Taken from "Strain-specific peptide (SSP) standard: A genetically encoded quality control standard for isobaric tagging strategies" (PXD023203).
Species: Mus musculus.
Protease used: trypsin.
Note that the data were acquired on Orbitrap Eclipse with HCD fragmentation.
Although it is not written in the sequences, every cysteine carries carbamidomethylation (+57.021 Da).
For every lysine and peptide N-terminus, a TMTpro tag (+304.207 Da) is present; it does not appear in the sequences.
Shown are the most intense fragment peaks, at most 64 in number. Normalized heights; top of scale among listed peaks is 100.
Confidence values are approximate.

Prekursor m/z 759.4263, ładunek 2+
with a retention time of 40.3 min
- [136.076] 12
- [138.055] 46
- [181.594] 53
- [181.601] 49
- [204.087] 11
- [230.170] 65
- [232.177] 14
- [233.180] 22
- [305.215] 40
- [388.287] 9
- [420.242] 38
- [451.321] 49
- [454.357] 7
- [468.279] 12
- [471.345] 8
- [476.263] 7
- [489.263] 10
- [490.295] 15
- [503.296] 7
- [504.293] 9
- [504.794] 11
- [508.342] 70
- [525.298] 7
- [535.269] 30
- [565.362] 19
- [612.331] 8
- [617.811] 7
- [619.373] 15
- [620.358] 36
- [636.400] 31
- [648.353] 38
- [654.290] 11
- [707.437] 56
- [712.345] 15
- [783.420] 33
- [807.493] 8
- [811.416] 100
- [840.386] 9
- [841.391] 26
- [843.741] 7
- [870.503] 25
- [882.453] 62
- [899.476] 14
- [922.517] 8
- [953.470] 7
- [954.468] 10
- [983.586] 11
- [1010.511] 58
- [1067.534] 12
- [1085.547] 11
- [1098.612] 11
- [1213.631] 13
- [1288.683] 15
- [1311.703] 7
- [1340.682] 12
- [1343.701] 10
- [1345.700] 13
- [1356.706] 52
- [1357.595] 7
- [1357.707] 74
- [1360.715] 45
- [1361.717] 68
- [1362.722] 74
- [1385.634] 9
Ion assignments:
b4 811.416
y2 508.342
b5 882.453
b6 1010.511
y4 707.437
y1 451.321
tag ion 305.215
b3 648.353
b1 420.242
a3 620.358
a4 783.420
y3 636.400
b2 535.269
y5 870.503
y3-NH3 619.373
immonium Y 136.076
b7 1067.534
y7 1098.612
y6 983.586
Rank 1: DS(fo)LYAQGK, 90%
PTMs: formylation on S2 | Molecular formula: C55[13C]14H110N12[15N]4O21 | Monoisotopic mass: 1516.8383 Da | Precursor error: -0.1 ppm | Bond coverage: 7 of 7 | Observed mass: 1516.838 Da | Order not fixed by the main ion series: none